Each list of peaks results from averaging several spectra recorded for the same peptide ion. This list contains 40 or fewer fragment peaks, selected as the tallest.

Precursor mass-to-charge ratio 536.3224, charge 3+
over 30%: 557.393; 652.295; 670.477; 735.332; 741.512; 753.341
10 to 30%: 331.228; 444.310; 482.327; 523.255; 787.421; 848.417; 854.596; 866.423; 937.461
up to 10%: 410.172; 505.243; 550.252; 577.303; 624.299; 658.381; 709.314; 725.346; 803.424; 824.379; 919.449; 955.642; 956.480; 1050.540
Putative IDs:
1. GQHSLETIALLLALK: 99%
Order not shown by the fragments: G1-S4, A13-K15
Peak annotations:
  331.228 y3 +ALK
  444.310 y4 +L
  557.393 y5 +L
  670.477 y6 +L
  741.512 y7 +A
  854.596 y8 +I
  955.642 y9 +T
  410.172 b4
  523.255 b5 +L
  652.295 b6 +E
  753.341 b7 +T
  866.423 b8 +I
  937.461 b9 +A
  1050.540 b10 +L
  505.243 b5-H2O
  735.332 b7-H2O
  848.417 b8-H2O
  919.449 b9-H2O
  624.299 a6
  725.346 a7

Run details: Organism of origin: Zea mays. Precursors were fragmented using CID.